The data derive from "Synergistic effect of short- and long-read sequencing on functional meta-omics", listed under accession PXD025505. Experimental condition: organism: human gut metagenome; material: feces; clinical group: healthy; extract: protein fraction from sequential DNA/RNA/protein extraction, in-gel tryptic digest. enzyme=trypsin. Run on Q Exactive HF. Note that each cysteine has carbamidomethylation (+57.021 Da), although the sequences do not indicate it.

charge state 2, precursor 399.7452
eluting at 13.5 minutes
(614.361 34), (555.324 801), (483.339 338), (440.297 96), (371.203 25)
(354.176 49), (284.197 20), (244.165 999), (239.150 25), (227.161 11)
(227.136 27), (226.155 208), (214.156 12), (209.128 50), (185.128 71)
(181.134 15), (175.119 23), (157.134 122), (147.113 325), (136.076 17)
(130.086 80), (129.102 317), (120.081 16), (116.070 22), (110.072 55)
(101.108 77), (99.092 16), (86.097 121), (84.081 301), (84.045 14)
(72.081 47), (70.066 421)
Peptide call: AIVRDPK
How sure: fairly confident, 95%
Modifications: none | Elemental formula: C35H63N11O10 | Calculated mass: 797.4759 Da | Error: -0.1 ppm | Cleavages seen: 5 of 6 | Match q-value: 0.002 | Order not fixed by the main ion series: A1-I2
Matched peaks:
  70.066 P immonium
  72.081 V immonium
  84.081 K-17 immonium
  86.097 L/I immonium
  101.108 K immonium
  129.102 y1-18
  130.086 y1-17
  147.113 y1
  157.134 a2
  185.128 b2
  226.155 y2-18
  227.136 y2-17
  244.165 y2
  284.197 b3
  371.203 VRD internal
  440.297 b4
  555.324 b5
  614.361 y5